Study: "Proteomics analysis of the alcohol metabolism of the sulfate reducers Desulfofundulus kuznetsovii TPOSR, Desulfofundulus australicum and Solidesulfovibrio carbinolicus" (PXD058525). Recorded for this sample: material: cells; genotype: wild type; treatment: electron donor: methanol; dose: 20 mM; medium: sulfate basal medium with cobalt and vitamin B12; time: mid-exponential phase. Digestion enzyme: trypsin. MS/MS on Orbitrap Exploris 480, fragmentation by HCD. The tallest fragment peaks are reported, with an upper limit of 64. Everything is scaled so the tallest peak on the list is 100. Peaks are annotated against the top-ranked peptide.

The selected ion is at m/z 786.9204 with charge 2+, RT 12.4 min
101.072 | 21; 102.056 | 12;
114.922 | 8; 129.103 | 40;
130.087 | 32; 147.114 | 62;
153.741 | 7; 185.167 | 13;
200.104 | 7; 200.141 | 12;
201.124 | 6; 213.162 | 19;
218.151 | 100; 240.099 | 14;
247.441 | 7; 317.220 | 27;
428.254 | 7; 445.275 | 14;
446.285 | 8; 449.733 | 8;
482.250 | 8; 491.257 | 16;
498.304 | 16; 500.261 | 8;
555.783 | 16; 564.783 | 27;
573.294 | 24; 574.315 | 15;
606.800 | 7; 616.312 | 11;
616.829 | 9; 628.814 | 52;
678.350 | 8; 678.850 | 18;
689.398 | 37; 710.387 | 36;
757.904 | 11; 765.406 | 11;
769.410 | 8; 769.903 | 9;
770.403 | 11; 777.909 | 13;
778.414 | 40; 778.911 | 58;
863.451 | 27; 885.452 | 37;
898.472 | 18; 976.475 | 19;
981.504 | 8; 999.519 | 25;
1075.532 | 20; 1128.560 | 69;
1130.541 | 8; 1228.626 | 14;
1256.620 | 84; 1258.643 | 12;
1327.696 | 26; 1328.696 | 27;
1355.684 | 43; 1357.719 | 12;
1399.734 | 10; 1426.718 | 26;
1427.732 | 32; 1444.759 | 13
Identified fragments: y1 (147.114), y2 (218.151), y3 (317.220), y4 (445.275), y5 (574.315), y8 (863.451), y10 (1075.532), y11²⁺ (616.312), b2 (213.162), b4 (498.304), b6 (710.387), b8 (898.472), b8²⁺ (449.733), b9 (999.519), b9²⁺ (500.261), b10 (1128.560), b10²⁺ (564.783), b11 (1256.620), b11²⁺ (628.814), b12 (1355.684), b12²⁺ (678.350), b13 (1426.718), y1-H2O (129.103), y1-NH3 (130.087), y2-H2O (200.141), y2-NH3 (201.124), y4-NH3 (428.254), b9-H2O (981.504), b9-H2O²⁺ (491.257), b10-H2O²⁺ (555.783), a2 (185.167), a11 (1228.626), a12 (1327.696), precursor-H2O²⁺ (777.909), precursor-NH3²⁺ (778.414), immonium Q (101.072), immonium E (102.056), precursor-NH3²⁺+i (778.911), a12+i (1328.696), b13+i (1427.732)
Best match: LVERPDSTTEQVAK, probability 99%
PTMs: none | Elemental formula: C66H113N19O25 | Precursor error: +6.8 ppm | Backbone bonds with an ion: 10 of 13 | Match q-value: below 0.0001 | Observed mass: 1571.826 Da